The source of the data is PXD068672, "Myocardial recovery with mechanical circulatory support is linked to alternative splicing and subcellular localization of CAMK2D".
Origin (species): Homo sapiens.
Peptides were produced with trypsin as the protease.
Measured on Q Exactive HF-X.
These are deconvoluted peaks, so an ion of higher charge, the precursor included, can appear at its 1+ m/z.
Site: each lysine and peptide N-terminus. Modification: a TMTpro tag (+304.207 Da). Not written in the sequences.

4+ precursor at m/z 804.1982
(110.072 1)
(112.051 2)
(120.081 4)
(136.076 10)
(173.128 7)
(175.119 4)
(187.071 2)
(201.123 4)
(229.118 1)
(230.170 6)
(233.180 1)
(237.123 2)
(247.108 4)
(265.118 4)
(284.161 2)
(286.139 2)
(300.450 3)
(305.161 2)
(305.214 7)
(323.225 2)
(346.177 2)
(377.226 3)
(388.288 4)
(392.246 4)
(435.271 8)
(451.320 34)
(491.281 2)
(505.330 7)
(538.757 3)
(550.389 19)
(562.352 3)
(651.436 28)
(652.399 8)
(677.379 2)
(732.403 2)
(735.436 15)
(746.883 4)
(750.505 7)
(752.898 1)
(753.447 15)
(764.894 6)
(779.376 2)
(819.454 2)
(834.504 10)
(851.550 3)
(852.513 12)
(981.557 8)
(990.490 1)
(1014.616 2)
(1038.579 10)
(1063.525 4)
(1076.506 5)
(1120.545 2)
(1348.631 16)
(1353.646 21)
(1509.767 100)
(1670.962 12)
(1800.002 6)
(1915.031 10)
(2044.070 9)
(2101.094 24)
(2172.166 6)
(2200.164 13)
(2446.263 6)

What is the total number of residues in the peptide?
21 amino acid residues.

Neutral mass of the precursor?
First m/z − 1.00728, then × 4: 3212.764 Da.

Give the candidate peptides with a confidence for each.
{"SIFTVEGAEKEDEGVYTVTVK": "99%"}

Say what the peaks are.
120.081 F immonium, 136.076 Y immonium, 173.128 int. TV-CO, 187.071 int. EG, 201.123 int. TV, 229.118 int. VE, 237.123 int. YT-CO, 247.108 int. YT-H2O, 265.118 int. YT, 286.139 int. VEG, 305.214 whole tag, 392.246 b1, 451.320 y1, 505.330 b2, 550.389 y2, 562.352 int. EK, 651.436 y3, 652.399 b3, 677.379 int. KED, 735.436 b4-H2O, 750.505 y4, 753.447 b4, 834.504 b5-H2O, 851.550 y5, 852.513 b5, 981.557 b6, 1014.616 y6, 1038.579 b7, 1670.962 b10, 1800.002 b11, 1915.031 b12, 2044.070 b13, 2101.094 b14, 2172.166 a15, 2200.164 b15, 2446.263 b17-H2O

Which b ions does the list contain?
b1, b2, b3, b4, b5, b6, b7, b10, b11, b12, b13, b14 and b15.

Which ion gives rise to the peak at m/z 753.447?
The annotation at m/z 753.447 is b4, which stands for the first 4 residues (SIFT), charge 1+.

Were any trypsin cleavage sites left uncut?
1 (after K10).